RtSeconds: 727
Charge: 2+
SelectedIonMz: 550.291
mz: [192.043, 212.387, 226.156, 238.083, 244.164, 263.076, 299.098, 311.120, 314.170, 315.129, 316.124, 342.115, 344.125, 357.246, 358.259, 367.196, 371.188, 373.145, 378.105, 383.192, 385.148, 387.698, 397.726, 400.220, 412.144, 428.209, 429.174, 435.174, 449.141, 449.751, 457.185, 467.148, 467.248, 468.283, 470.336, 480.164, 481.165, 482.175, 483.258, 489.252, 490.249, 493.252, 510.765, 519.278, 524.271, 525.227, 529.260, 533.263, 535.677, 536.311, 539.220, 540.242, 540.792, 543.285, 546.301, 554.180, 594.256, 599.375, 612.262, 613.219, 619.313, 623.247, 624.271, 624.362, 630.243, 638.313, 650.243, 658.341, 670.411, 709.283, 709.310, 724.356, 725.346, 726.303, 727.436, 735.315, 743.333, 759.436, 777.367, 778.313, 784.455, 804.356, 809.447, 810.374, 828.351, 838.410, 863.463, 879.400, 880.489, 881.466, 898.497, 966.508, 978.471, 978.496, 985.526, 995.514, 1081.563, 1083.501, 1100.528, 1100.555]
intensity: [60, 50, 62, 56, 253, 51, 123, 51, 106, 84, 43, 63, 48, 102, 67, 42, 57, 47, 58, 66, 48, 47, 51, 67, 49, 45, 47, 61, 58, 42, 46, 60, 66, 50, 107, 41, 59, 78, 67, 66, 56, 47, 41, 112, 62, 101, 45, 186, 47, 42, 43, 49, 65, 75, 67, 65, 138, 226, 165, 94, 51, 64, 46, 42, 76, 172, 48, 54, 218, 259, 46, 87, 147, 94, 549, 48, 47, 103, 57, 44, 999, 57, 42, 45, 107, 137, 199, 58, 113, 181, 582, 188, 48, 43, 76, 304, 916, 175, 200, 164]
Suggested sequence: NSNGGAELLPK
How sure: very high
Formula: C46H78N14O17; Theoretical neutral mass: 1098.5669 Da; Matched intensity: 39%; Backbone bonds with an ion: 9 of 10; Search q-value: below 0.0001; Protein match: Phosphatidylethanolamine N-methyltransferase (CHO2, P05374); Location: 618-628; Stretches of unproven order: P10-K11
Assignments: 784.455 is y(8), 898.497 is y(9), 727.436 is y(7), 244.164 is y(2), 599.375 is y(5), 670.411 is y(6), 881.466 is y(9)-NH3, 838.410 is b(9)-H2O, 299.098 is b(3)-NH3, 880.489 is y(9)-H2O, 470.336 is y(4), 314.170 is internal AEL, 357.246 is y(3), 613.219 is b(7)-NH3, 726.303 is b(8)-NH3, 315.129 is internal GGAE, 985.526 is y(10), 630.243 is b(7), 226.156 is y(2)-H2O, 371.188 is internal GAEL, 373.145 is b(4), 743.333 is b(8), 316.124 is b(3), 449.751 is y(9)^2

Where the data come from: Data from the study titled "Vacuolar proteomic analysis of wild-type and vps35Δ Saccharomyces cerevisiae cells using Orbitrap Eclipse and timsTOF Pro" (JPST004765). Material from Saccharomyces cerevisiae was analysed. Recorded for this sample: strain: BY4741; material: isolated vacuoles; genotype: wild type; time: stationary phase. The proteins had been digested by trypsin.